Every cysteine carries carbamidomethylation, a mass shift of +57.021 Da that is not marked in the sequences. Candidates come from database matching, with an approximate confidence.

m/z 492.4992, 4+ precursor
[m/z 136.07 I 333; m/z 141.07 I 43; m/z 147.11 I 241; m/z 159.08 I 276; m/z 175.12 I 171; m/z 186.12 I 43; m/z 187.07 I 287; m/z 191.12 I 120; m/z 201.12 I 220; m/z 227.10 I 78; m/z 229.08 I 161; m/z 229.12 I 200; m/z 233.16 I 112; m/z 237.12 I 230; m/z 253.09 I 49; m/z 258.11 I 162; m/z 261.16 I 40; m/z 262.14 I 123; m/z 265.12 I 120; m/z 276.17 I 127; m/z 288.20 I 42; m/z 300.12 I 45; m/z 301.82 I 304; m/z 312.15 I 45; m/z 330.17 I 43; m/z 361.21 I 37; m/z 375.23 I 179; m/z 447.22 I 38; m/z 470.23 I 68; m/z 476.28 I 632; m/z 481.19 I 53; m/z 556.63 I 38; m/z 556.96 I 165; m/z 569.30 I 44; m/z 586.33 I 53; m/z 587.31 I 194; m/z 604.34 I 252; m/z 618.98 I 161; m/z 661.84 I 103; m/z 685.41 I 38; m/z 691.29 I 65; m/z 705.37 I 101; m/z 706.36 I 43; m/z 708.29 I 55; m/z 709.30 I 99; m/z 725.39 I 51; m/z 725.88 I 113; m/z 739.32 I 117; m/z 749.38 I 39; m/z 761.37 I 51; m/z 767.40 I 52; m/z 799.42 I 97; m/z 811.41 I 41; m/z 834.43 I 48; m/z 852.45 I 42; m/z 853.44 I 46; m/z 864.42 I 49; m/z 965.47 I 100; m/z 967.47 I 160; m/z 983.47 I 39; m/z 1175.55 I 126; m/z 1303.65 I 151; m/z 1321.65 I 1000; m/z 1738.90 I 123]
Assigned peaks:
- y1, 147.11
- y2, 262.14
- y3, 361.21
- y6, 705.37
- y7, 852.45
- y8, 967.47
- y11, 1321.65
- y12^2, 725.39
- y14^2, 834.43
- y14^3, 556.63
- y15, 1738.90
- b2, 229.08
- b3, 300.12
- y11-H2O, 1303.65
- b9-NH3, 983.47
- int(DAA), 258.11
- int(PEKD), 470.23
Possible identities:
- (ac)-ADAAFKPEKDFSKEVDK, almost certain, 99%
Chemical formula: C88H135N21O30
Monoisotopic mass: 1965.9684 Da
Precursor error: -0.3 ppm
Explained intensity: 31%
Source protein: PCI domain-containing protein (SMACR_04308, A0A8S9A2G9)
Position in protein: 2-18
Precursor neutral mass: 1965.968 Da
Order not shown by the fragments: A1-D2, A4-F5, P7-K9, S12-E14

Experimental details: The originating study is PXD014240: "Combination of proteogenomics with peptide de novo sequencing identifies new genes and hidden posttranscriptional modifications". The sample comes from Sordaria macrospora. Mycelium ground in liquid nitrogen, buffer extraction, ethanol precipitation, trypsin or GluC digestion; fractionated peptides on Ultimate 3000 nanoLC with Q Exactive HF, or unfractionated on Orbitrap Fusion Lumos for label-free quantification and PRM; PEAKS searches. Conditions of this sample: strain: R19027 (wild type); genotype: wild type; genome: PRJNA391581; material: mycelium; time: 7 days; medium: BMM liquid medium; method: trypsin digestion, pH 8. Cleavage enzyme: trypsin.